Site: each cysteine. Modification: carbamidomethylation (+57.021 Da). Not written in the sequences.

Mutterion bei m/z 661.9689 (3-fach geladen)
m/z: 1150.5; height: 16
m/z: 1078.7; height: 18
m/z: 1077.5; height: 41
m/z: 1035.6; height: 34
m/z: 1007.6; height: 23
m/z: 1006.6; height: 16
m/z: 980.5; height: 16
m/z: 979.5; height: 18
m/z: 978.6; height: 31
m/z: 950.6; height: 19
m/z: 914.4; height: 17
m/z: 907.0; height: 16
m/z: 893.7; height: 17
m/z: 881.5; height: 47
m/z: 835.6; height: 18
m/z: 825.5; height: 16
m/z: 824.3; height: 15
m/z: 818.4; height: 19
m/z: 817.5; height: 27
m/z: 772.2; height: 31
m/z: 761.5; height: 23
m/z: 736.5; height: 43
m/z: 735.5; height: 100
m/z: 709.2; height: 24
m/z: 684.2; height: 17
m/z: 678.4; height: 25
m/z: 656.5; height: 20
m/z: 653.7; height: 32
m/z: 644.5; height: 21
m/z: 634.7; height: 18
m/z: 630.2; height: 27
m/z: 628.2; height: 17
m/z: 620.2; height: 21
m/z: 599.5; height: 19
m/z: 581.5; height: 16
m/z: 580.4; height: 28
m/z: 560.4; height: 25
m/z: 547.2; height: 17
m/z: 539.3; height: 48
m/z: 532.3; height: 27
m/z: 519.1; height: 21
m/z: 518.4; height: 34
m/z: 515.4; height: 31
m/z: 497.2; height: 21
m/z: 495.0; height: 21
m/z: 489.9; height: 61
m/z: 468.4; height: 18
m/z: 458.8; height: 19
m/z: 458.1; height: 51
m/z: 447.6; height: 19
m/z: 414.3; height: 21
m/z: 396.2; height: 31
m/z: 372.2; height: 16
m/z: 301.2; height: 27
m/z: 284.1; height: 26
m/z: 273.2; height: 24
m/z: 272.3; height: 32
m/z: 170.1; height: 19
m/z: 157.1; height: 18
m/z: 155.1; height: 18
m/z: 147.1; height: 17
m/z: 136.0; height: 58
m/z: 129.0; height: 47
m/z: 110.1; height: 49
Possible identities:
#1 HYLTYGVDGPGYETM(ox)HK (99%)
Modifications: oxidation on M15 | Chemical formula: C89H126N22O28S | Calculated mass: 1982.8833 Da | Protein match: Uncharacterized protein (TGME49_320030, A0A125YRH1) | Residues: 196-212 | Protein's organism: Toxoplasma gondii | Order not shown by the fragments: H1-Y2, G6-V7, Y12-E13, T14-M15
Peak identities:
  147.1 y1
  284.1 y2
  532.3 y4
  824.3 y6
  881.5 y7
  978.6 y8
  489.9 y8²⁺
  1035.6 y9
  518.4 y9²⁺
  1150.5 y10
  301.2 b2
  414.3 b3
  515.4 b4
  678.4 b5
  1006.6 b9
  495.0 b9-H2O²⁺
  653.7 y12²⁺ or b12-H2O²⁺
  735.5 b6 or y13²⁺
  110.1 immonium H
  136.0 immonium Y
  979.5 y8 isotope

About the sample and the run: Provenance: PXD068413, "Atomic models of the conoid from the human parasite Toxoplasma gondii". The biological material was derived from Toxoplasma gondii. Digested with trypsin. Acquisition instrument: Orbitrap Eclipse. Fragment masses are of low resolution, good to about 0.5 m/z.